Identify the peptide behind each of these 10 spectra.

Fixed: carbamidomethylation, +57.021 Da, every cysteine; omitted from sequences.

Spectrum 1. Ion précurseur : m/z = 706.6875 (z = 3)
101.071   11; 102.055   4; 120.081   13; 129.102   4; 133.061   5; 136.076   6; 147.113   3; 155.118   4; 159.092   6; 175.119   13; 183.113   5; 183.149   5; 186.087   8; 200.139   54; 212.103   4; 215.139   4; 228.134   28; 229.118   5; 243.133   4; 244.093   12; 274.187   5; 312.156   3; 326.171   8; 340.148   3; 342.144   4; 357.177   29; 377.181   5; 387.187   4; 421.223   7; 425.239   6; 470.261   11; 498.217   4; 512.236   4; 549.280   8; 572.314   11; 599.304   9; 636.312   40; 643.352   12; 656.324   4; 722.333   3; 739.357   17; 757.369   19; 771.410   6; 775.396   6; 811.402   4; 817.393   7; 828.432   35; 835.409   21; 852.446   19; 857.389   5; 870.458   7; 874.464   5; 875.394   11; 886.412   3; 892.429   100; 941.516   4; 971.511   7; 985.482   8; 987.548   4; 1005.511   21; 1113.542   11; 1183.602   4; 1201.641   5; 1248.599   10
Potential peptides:
  NIELEGTIDQIGQASQM[Oxidation]VR 0.99
Precursor error: -0.8 ppm
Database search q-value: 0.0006
Measured neutral mass: 2117.041 Da
Interpreted peaks:
101.071   11 Imm-Q; 102.055   4 Imm-E; 120.081   13 unknown; 129.102   4 unknown; 133.061   5 unknown; 136.076   6 unknown; 147.113   3 unknown; 155.118   4 unknown; 159.092   6 unknown; 175.119   13 y_1; 183.113   5 unknown; 183.149   5 unknown; 186.087   8 GQ internal; 200.139   54 a_2; 212.103   4 unknown; 215.139   4 TI internal; 228.134   28 b_2; 229.118   5 ID internal; 243.133   4 IE internal; 244.093   12 DQ internal; 274.187   5 y_2; 312.156   3 unknown; 326.171   8 unknown; 340.148   3 b_3-NH3; 342.144   4 unknown; 357.177   29 b_3; 377.181   5 unknown; 387.187   4 GTID internal; 421.223   7 y_3; 425.239   6 unknown; 470.261   11 b_4; 498.217   4 unknown; 512.236   4 unknown; 549.280   8 y_4; 572.314   11 y_5-CH4SO; 599.304   9 b_5; 636.312   40 y_5; 643.352   12 y_6-CH4SO; 656.324   4 b_6; 722.333   3 unknown; 739.357   17 b_7-H2O; 757.369   19 b_7; 771.410   6 y_7-CH4SO; 775.396   6 unknown; 811.402   4 unknown; 817.393   7 y_7-H2O; 828.432   35 y_8-CH4SO; 835.409   21 y_7; 852.446   19 b_8-H2O; 857.389   5 unknown; 870.458   7 b_8; 874.464   5 unknown; 875.394   11 unknown; 886.412   3 unknown; 892.429   100 y_8; 941.516   4 y_9-CH4SO; 971.511   7 unknown; 985.482   8 b_9; 987.548   4 unknown; 1005.511   21 y_9; 1113.542   11 b_10; 1183.602   4 unknown; 1201.641   5 unknown; 1248.599   10 y_11

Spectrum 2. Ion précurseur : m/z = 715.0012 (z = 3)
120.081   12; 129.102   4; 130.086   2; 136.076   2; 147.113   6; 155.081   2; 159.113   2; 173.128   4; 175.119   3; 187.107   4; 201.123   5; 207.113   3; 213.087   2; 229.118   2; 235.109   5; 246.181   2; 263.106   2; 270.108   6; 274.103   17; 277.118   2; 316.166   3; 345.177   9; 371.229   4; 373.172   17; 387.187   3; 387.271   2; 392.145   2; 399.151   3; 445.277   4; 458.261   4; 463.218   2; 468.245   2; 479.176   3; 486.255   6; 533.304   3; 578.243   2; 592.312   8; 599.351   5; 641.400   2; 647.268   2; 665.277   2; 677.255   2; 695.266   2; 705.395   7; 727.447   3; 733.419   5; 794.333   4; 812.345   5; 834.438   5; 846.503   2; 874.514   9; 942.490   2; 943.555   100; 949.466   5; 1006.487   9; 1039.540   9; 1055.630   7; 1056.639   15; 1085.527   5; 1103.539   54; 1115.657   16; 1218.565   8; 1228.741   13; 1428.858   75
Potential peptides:
  VSFEDSFIDPGDEIM[Oxidation]AQVK 0.99
Precursor error: -0.4 ppm
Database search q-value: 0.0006
Measured neutral mass: 2141.982 Da
Interpreted peaks:
120.081   12 Imm-F; 129.102   4 y_1-H2O; 130.086   2 y_1-NH3; 136.076   2 unknown; 147.113   6 y_1; 155.081   2 unknown; 159.113   2 a_2; 173.128   4 unknown; 175.119   3 unknown; 187.107   4 b_2; 201.123   5 unknown; 207.113   3 unknown; 213.087   2 unknown; 229.118   2 unknown; 235.109   5 unknown; 246.181   2 y_2; 263.106   2 unknown; 270.108   6 DPG internal; 274.103   17 unknown; 277.118   2 unknown; 316.166   3 b_3-H2O; 345.177   9 unknown; 371.229   4 unknown; 373.172   17 unknown; 387.187   3 unknown; 387.271   2 unknown; 392.145   2 FED internal; 399.151   3 PGDE internal; 445.277   4 y_4; 458.261   4 unknown; 463.218   2 b_4; 468.245   2 unknown; 479.176   3 SFED internal; 486.255   6 unknown; 533.304   3 unknown; 578.243   2 b_5; 592.312   8 y_5; 599.351   5 unknown; 641.400   2 y_6-CH4SO; 647.268   2 b_6-H2O; 665.277   2 b_6; 677.255   2 unknown; 695.266   2 unknown; 705.395   7 y_6; 727.447   3 unknown; 733.419   5 unknown; 794.333   4 b_7-H2O; 812.345   5 b_7; 834.438   5 y_7; 846.503   2 unknown; 874.514   9 unknown; 942.490   2 y_9-CH4SO; 943.555   100 unknown; 949.466   5 y_8; 1006.487   9 y_9; 1039.540   9 y_10-CH4SO; 1055.630   7 unknown; 1056.639   15 unknown; 1085.527   5 y_10-H2O; 1103.539   54 y_10; 1115.657   16 unknown; 1218.565   8 y_11; 1228.741   13 unknown; 1428.858   75 unknown

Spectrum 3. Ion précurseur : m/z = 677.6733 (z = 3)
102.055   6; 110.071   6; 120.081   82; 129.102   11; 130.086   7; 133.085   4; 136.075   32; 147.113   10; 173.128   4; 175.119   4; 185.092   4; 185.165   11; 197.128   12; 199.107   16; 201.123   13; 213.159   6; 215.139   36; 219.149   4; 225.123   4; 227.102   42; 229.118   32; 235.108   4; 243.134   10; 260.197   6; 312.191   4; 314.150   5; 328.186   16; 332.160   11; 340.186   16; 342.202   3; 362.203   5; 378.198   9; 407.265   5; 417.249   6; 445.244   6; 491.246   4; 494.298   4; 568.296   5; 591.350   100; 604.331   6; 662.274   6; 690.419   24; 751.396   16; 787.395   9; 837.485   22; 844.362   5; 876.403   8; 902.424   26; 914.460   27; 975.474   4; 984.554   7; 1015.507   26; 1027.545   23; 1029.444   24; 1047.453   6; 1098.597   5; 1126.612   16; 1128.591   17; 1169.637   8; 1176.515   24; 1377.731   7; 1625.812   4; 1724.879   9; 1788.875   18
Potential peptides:
  ELYTM[Oxidation]HAANFFVPSFLK 0.99
Precursor error: +0.4 ppm
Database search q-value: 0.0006
Measured neutral mass: 2029.998 Da
Interpreted peaks:
102.055   6 a_1; 110.071   6 Imm-H; 120.081   82 Imm-F; 129.102   11 y_1-H2O; 130.086   7 y_1-NH3; 133.085   4 unknown; 136.075   32 Imm-Y; 147.113   10 y_1; 173.128   4 unknown; 175.119   4 unknown; 185.092   4 PS internal; 185.165   11 unknown; 197.128   12 VP internal; 199.107   16 unknown; 201.123   13 unknown; 213.159   6 unknown; 215.139   36 a_2; 219.149   4 unknown; 225.123   4 b_2-H2O; 227.102   42 unknown; 229.118   32 unknown; 235.108   4 SF internal; 243.134   10 b_2; 260.197   6 y_2; 312.191   4 unknown; 314.150   5 PSF-H2O internal; 328.186   16 unknown; 332.160   11 PSF internal; 340.186   16 unknown; 342.202   3 unknown; 362.203   5 unknown; 378.198   9 a_3; 407.265   5 y_3; 417.249   6 unknown; 445.244   6 PSFL internal; 491.246   4 unknown; 494.298   4 y_4; 568.296   5 unknown; 591.350   100 y_5; 604.331   6 unknown; 662.274   6 unknown; 690.419   24 y_6; 751.396   16 unknown; 787.395   9 unknown; 837.485   22 y_7; 844.362   5 b_7-H2O; 876.403   8 unknown; 902.424   26 unknown; 914.460   27 unknown; 975.474   4 unknown; 984.554   7 y_8; 1015.507   26 unknown; 1027.545   23 unknown; 1029.444   24 b_9-H2O; 1047.453   6 b_9; 1098.597   5 y_9; 1126.612   16 unknown; 1128.591   17 unknown; 1169.637   8 y_10; 1176.515   24 b_10-H2O; 1377.731   7 y_12; 1625.812   4 y_14; 1724.879   9 y_15-CH4SO; 1788.875   18 y_15

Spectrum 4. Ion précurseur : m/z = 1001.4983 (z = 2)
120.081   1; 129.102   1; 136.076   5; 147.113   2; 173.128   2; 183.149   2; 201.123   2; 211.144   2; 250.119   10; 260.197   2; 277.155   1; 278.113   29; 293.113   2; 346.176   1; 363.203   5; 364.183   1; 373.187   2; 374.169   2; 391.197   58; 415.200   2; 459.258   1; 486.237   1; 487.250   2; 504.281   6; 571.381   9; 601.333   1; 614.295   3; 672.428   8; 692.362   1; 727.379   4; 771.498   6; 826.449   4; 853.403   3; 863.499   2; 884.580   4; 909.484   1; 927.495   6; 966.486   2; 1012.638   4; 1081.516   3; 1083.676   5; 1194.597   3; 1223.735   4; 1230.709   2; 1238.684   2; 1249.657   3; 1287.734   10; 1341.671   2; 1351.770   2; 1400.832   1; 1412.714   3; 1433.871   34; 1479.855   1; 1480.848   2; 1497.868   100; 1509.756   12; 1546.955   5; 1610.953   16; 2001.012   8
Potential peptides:
  SIYEPAFLDLGEDITYR 0.90
Precursor error: +4.5 ppm
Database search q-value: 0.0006
Measured neutral mass: 2000.982 Da
Interpreted peaks:
120.081   1 Imm-F; 129.102   1 unknown; 136.076   5 Imm-Y; 147.113   2 unknown; 173.128   2 a_2; 183.149   2 unknown; 201.123   2 b_2; 211.144   2 unknown; 250.119   10 unknown; 260.197   2 unknown; 277.155   1 unknown; 278.113   29 unknown; 293.113   2 unknown; 346.176   1 b_3-H2O; 363.203   5 unknown; 364.183   1 b_3; 373.187   2 unknown; 374.169   2 unknown; 391.197   58 unknown; 415.200   2 unknown; 459.258   1 unknown; 486.237   1 unknown; 487.250   2 unknown; 504.281   6 unknown; 571.381   9 unknown; 601.333   1 unknown; 614.295   3 unknown; 672.428   8 unknown; 692.362   1 unknown; 727.379   4 unknown; 771.498   6 unknown; 826.449   4 unknown; 853.403   3 y_7; 863.499   2 unknown; 884.580   4 unknown; 909.484   1 unknown; 927.495   6 unknown; 966.486   2 y_8; 1012.638   4 unknown; 1081.516   3 y_9; 1083.676   5 unknown; 1194.597   3 y_10; 1223.735   4 unknown; 1230.709   2 unknown; 1238.684   2 unknown; 1249.657   3 unknown; 1287.734   10 unknown; 1341.671   2 y_11; 1351.770   2 unknown; 1400.832   1 unknown; 1412.714   3 y_12; 1433.871   34 unknown; 1479.855   1 unknown; 1480.848   2 unknown; 1497.868   100 unknown; 1509.756   12 y_13; 1546.955   5 unknown; 1610.953   16 unknown; 2001.012   8 unknown

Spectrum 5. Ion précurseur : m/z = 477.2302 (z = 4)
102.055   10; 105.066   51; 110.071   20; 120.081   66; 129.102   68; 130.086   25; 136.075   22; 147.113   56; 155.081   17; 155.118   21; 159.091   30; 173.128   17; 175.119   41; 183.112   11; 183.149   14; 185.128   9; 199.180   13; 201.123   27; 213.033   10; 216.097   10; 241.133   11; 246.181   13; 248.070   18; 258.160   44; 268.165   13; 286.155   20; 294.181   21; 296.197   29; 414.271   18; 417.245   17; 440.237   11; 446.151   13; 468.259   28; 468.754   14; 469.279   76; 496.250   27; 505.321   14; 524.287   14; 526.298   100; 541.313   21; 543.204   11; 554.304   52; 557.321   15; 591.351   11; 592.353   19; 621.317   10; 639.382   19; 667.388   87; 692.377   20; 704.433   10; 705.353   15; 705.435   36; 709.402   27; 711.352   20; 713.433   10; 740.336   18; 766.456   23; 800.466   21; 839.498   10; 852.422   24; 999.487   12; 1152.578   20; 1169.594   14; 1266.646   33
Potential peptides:
  SQDDPPPGLFFQHAGHR 0.99
Precursor error: -0.1 ppm
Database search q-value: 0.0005
Measured neutral mass: 1904.892 Da
Interpreted peaks:
102.055   10 unknown; 105.066   51 unknown; 110.071   20 Imm-H; 120.081   66 Imm-F; 129.102   68 unknown; 130.086   25 unknown; 136.075   22 unknown; 147.113   56 unknown; 155.081   17 unknown; 155.118   21 unknown; 159.091   30 unknown; 173.128   17 unknown; 175.119   41 y_1; 183.112   11 unknown; 183.149   14 unknown; 185.128   9 unknown; 199.180   13 unknown; 201.123   27 unknown; 213.033   10 unknown; 216.097   10 b_2; 241.133   11 unknown; 246.181   13 unknown; 248.070   18 unknown; 258.160   44 unknown; 268.165   13 unknown; 286.155   20 unknown; 294.181   21 unknown; 296.197   29 unknown; 414.271   18 unknown; 417.245   17 unknown; 440.237   11 y_4; 446.151   13 b_4; 468.259   28 unknown; 468.754   14 unknown; 469.279   76 unknown; 496.250   27 unknown; 505.321   14 unknown; 524.287   14 unknown; 526.298   100 unknown; 541.313   21 unknown; 543.204   11 b_5; 554.304   52 unknown; 557.321   15 unknown; 591.351   11 unknown; 592.353   19 unknown; 621.317   10 unknown; 639.382   19 unknown; 667.388   87 unknown; 692.377   20 unknown; 704.433   10 unknown; 705.353   15 y_6; 705.435   36 unknown; 709.402   27 unknown; 711.352   20 unknown; 713.433   10 unknown; 740.336   18 unknown; 766.456   23 unknown; 800.466   21 unknown; 839.498   10 unknown; 852.422   24 y_7; 999.487   12 y_8; 1152.578   20 y_10-NH3; 1169.594   14 y_10; 1266.646   33 y_11

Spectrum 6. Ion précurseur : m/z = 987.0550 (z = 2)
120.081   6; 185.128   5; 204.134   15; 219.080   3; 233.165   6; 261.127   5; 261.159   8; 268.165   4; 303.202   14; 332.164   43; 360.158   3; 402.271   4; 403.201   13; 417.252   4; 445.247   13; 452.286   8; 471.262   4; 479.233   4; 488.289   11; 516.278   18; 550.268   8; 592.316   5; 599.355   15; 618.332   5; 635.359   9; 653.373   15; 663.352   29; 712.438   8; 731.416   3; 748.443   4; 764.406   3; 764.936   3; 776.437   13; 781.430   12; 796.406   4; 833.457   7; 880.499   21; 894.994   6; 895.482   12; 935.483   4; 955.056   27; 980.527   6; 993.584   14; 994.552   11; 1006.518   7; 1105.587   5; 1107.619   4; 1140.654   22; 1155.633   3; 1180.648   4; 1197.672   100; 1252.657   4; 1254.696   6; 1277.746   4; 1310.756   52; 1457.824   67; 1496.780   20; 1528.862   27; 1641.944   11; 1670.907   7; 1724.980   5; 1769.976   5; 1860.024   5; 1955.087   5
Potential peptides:
  LAM[Oxidation]LAFLGFIVQHNVVGK 0.99
Precursor error: -0.7 ppm
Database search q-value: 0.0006
Measured neutral mass: 1972.095 Da
Interpreted peaks:
120.081   6 Imm-F; 185.128   5 b_2; 204.134   15 y_2; 219.080   3 AM[Oxidation] internal; 233.165   6 FL-CO internal; 261.127   5 M[Oxidation]L internal; 261.159   8 FL internal; 268.165   4 b_3-CH4SO; 303.202   14 y_3; 332.164   43 b_3; 360.158   3 unknown; 402.271   4 y_4; 403.201   13 AM[Oxidation]LA internal; 417.252   4 a_4; 445.247   13 b_4; 452.286   8 b_5-CH4SO; 471.262   4 unknown; 479.233   4 M[Oxidation]LAF internal; 488.289   11 FIVQ internal; 516.278   18 unknown; 550.268   8 unknown; 592.316   5 unknown; 599.355   15 b_6-CH4SO; 618.332   5 unknown; 635.359   9 a_6; 653.373   15 y_6; 663.352   29 b_6; 712.438   8 b_7-CH4SO; 731.416   3 unknown; 748.443   4 a_7; 764.406   3 y_7-NH3; 764.936   3 y_14(2+); 776.437   13 b_7; 781.430   12 y_7; 796.406   4 unknown; 833.457   7 b_8; 880.499   21 y_8; 894.994   6 y_16(2+); 895.482   12 unknown; 935.483   4 unknown; 955.056   27 parent-CH4SO(2+); 980.527   6 b_9; 993.584   14 y_9; 994.552   11 unknown; 1006.518   7 unknown; 1105.587   5 unknown; 1107.619   4 unknown; 1140.654   22 y_10; 1155.633   3 unknown; 1180.648   4 y_11-NH3; 1197.672   100 y_11; 1252.657   4 unknown; 1254.696   6 unknown; 1277.746   4 unknown; 1310.756   52 y_12; 1457.824   67 unknown; 1496.780   20 unknown; 1528.862   27 y_14; 1641.944   11 y_15; 1670.907   7 b_15; 1724.980   5 y_16-CH4SO; 1769.976   5 b_16; 1860.024   5 y_17; 1955.087   5 unknown

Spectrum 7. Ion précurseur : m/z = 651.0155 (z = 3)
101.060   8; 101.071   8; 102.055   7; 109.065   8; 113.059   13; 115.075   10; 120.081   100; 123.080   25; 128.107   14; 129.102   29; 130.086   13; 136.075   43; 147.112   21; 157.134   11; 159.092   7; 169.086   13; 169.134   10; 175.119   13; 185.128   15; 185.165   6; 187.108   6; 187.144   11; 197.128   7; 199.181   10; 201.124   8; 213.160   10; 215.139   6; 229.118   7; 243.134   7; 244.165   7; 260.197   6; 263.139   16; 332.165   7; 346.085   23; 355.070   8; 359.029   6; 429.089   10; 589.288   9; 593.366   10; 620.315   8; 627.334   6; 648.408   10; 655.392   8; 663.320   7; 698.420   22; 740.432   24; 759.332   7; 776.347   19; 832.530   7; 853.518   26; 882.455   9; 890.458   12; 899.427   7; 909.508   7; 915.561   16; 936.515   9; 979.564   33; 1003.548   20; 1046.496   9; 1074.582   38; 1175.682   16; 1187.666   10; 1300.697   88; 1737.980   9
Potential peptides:
  VSFAEAGNPVM[Oxidation]ALAAFLVK 0.90
Precursor error: -1.9 ppm
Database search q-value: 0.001
Measured neutral mass: 1950.025 Da
Interpreted peaks:
101.060   8 unknown; 101.071   8 unknown; 102.055   7 Imm-E; 109.065   8 unknown; 113.059   13 unknown; 115.075   10 unknown; 120.081   100 Imm-F; 123.080   25 unknown; 128.107   14 unknown; 129.102   29 y_1-H2O; 130.086   13 y_1-NH3; 136.075   43 unknown; 147.112   21 y_1; 157.134   11 unknown; 159.092   7 unknown; 169.086   13 unknown; 169.134   10 unknown; 175.119   13 unknown; 185.128   15 unknown; 185.165   6 unknown; 187.108   6 b_2; 187.144   11 unknown; 197.128   7 unknown; 199.181   10 unknown; 201.124   8 unknown; 213.160   10 unknown; 215.139   6 unknown; 229.118   7 unknown; 243.134   7 unknown; 244.165   7 unknown; 260.197   6 unknown; 263.139   16 unknown; 332.165   7 M[Oxidation]AL internal; 346.085   23 unknown; 355.070   8 unknown; 359.029   6 unknown; 429.089   10 unknown; 589.288   9 unknown; 593.366   10 unknown; 620.315   8 unknown; 627.334   6 unknown; 648.408   10 y_6; 655.392   8 unknown; 663.320   7 unknown; 698.420   22 unknown; 740.432   24 unknown; 759.332   7 b_8-NH3; 776.347   19 b_8; 832.530   7 y_8; 853.518   26 unknown; 882.455   9 unknown; 890.458   12 unknown; 899.427   7 unknown; 909.508   7 unknown; 915.561   16 y_9-CH4SO; 936.515   9 unknown; 979.564   33 y_9; 1003.548   20 unknown; 1046.496   9 unknown; 1074.582   38 unknown; 1175.682   16 y_11; 1187.666   10 unknown; 1300.697   88 unknown; 1737.980   9 unknown

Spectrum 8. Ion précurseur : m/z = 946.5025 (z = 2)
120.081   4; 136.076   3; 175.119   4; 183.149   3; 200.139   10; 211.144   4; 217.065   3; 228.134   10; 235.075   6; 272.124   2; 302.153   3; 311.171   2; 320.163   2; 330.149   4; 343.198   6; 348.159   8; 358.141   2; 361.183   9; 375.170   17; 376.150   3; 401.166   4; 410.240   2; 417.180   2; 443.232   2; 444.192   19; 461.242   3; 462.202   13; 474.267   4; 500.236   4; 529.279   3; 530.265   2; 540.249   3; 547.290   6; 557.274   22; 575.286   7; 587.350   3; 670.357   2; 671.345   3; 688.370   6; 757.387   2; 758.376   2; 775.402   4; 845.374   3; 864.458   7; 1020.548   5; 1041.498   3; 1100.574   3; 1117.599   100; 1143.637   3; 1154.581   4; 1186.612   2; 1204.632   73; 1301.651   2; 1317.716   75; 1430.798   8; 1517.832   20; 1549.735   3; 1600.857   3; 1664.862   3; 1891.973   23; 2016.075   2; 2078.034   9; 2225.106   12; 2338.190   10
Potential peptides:
  NIM[Oxidation]SILSPGVNYLIGER 0.99
Precursor error: +1.6 ppm
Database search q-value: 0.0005
Measured neutral mass: 1890.990 Da
Interpreted peaks:
120.081   4 unknown; 136.076   3 Imm-Y; 175.119   4 y_1; 183.149   3 unknown; 200.139   10 a_2; 211.144   4 unknown; 217.065   3 M[Oxidation]S-H2O internal; 228.134   10 b_2; 235.075   6 M[Oxidation]S internal; 272.124   2 unknown; 302.153   3 unknown; 311.171   2 b_3-CH4SO; 320.163   2 unknown; 330.149   4 IM[Oxidation]S-H2O internal; 343.198   6 unknown; 348.159   8 IM[Oxidation]S internal; 358.141   2 b_3-NH3; 361.183   9 y_3; 375.170   17 b_3; 376.150   3 unknown; 401.166   4 unknown; 410.240   2 unknown; 417.180   2 unknown; 443.232   2 unknown; 444.192   19 b_4-H2O; 461.242   3 IM[Oxidation]SI internal; 462.202   13 b_4; 474.267   4 y_4; 500.236   4 unknown; 529.279   3 unknown; 530.265   2 unknown; 540.249   3 unknown; 547.290   6 a_5; 557.274   22 b_5-H2O; 575.286   7 b_5; 587.350   3 y_5; 670.357   2 b_6-H2O; 671.345   3 b_6-NH3; 688.370   6 b_6; 757.387   2 b_7-H2O; 758.376   2 b_7-NH3; 775.402   4 b_7; 845.374   3 unknown; 864.458   7 y_7; 1020.548   5 y_9; 1041.498   3 unknown; 1100.574   3 y_10-NH3; 1117.599   100 y_10; 1143.637   3 unknown; 1154.581   4 unknown; 1186.612   2 y_11-H2O; 1204.632   73 y_11; 1301.651   2 unknown; 1317.716   75 y_12; 1430.798   8 y_13; 1517.832   20 y_14; 1549.735   3 unknown; 1600.857   3 unknown; 1664.862   3 y_15; 1891.973   23 unknown; 2016.075   2 unknown; 2078.034   9 unknown; 2225.106   12 unknown; 2338.190   10 unknown

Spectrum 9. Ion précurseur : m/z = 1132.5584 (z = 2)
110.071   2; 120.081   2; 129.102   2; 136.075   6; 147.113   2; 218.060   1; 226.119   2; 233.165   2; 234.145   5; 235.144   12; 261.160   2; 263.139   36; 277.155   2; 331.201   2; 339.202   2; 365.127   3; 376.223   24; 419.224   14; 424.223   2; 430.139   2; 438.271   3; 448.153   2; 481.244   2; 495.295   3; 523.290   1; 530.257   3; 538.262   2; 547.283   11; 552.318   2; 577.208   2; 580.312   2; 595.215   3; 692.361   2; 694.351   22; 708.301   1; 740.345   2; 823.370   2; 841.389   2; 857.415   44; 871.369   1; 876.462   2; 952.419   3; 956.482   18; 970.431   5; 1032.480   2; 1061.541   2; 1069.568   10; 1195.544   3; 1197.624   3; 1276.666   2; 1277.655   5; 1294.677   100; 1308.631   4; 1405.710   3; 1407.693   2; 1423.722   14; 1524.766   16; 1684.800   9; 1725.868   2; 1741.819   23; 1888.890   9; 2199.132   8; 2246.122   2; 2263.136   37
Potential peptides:
  VYLFGCTEPQLVYFQGQSK 0.99
Precursor error: +1.7 ppm
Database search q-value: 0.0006
Measured neutral mass: 2263.102 Da
Interpreted peaks:
110.071   2 unknown; 120.081   2 Imm-F; 129.102   2 y_1-H2O; 136.075   6 Imm-Y; 147.113   2 y_1; 218.060   1 GC internal; 226.119   2 PQ internal; 233.165   2 LF-CO internal; 234.145   5 y_2; 235.144   12 a_2; 261.160   2 LF internal; 263.139   36 b_2; 277.155   2 YL internal; 331.201   2 unknown; 339.202   2 PQL internal; 365.127   3 FGC internal; 376.223   24 b_3; 419.224   14 y_4; 424.223   2 YLF internal; 430.139   2 unknown; 438.271   3 PQLV internal; 448.153   2 GCTE internal; 481.244   2 YLFG internal; 495.295   3 a_4; 523.290   1 b_4; 530.257   3 y_5-NH3; 538.262   2 VYFQ internal; 547.283   11 y_5; 552.318   2 a_5; 577.208   2 unknown; 580.312   2 b_5; 595.215   3 unknown; 692.361   2 unknown; 694.351   22 y_6; 708.301   1 unknown; 740.345   2 b_6; 823.370   2 unknown; 841.389   2 b_7; 857.415   44 y_7; 871.369   1 unknown; 876.462   2 unknown; 952.419   3 b_8-H2O; 956.482   18 y_8; 970.431   5 b_8; 1032.480   2 unknown; 1061.541   2 unknown; 1069.568   10 y_9; 1195.544   3 b_10; 1197.624   3 y_10; 1276.666   2 y_11-H2O; 1277.655   5 y_11-NH3; 1294.677   100 y_11; 1308.631   4 b_11; 1405.710   3 y_12-H2O; 1407.693   2 b_12; 1423.722   14 y_12; 1524.766   16 y_13; 1684.800   9 y_14; 1725.868   2 unknown; 1741.819   23 y_15; 1888.890   9 y_16; 2199.132   8 unknown; 2246.122   2 unknown; 2263.136   37 unknown

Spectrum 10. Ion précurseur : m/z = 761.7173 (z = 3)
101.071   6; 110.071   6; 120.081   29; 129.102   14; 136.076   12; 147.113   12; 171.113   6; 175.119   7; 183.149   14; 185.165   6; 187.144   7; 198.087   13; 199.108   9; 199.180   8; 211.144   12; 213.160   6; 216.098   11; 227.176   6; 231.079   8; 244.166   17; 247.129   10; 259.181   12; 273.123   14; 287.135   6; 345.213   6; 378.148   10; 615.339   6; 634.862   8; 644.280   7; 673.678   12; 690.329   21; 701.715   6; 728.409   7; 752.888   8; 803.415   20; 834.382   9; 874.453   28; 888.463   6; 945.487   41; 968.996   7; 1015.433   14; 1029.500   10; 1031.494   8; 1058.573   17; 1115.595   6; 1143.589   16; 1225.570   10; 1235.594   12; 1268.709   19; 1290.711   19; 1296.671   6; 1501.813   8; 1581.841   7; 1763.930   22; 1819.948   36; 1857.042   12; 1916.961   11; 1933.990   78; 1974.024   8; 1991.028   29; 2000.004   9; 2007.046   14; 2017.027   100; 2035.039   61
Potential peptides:
  GSAAAETNPSEPLLAALEESTPK 0.99
Precursor error: +1.0 ppm
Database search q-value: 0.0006
Measured neutral mass: 2282.130 Da
Interpreted peaks:
101.071   6 unknown; 110.071   6 unknown; 120.081   29 unknown; 129.102   14 y_1-H2O; 136.076   12 unknown; 147.113   12 y_1; 171.113   6 unknown; 175.119   7 unknown; 183.149   14 unknown; 185.165   6 unknown; 187.144   7 unknown; 198.087   13 b_3-H2O; 199.108   9 unknown; 199.180   8 unknown; 211.144   12 unknown; 213.160   6 unknown; 216.098   11 b_3; 227.176   6 unknown; 231.079   8 unknown; 244.166   17 y_2; 247.129   10 unknown; 259.181   12 unknown; 273.123   14 unknown; 287.135   6 b_4; 345.213   6 y_3; 378.148   10 unknown; 615.339   6 unknown; 634.862   8 y_12(2+); 644.280   7 unknown; 673.678   12 unknown; 690.329   21 y_6; 701.715   6 unknown; 728.409   7 unknown; 752.888   8 unknown; 803.415   20 y_7; 834.382   9 unknown; 874.453   28 y_8; 888.463   6 unknown; 945.487   41 y_9; 968.996   7 unknown; 1015.433   14 b_11; 1029.500   10 unknown; 1031.494   8 unknown; 1058.573   17 y_10; 1115.595   6 unknown; 1143.589   16 unknown; 1225.570   10 b_13; 1235.594   12 unknown; 1268.709   19 y_12; 1290.711   19 unknown; 1296.671   6 unknown; 1501.813   8 unknown; 1581.841   7 y_15; 1763.930   22 unknown; 1819.948   36 unknown; 1857.042   12 unknown; 1916.961   11 unknown; 1933.990   78 unknown; 1974.024   8 unknown; 1991.028   29 unknown; 2000.004   9 unknown; 2007.046   14 unknown; 2017.027   100 unknown; 2035.039   61 unknown

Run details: In terms of species, the sample is from Nicotiana benthamiana. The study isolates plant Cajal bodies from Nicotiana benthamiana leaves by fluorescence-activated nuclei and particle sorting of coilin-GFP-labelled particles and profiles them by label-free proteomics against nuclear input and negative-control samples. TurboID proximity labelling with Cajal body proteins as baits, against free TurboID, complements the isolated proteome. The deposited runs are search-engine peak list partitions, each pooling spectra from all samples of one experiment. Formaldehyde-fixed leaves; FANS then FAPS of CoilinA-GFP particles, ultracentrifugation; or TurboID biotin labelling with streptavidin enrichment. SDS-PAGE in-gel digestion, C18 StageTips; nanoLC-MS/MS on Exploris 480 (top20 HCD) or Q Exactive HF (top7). The peptides come from proteins digested with trypsin. These are deconvoluted peaks, so an ion of higher charge, the precursor included, can appear at its 1+ m/z.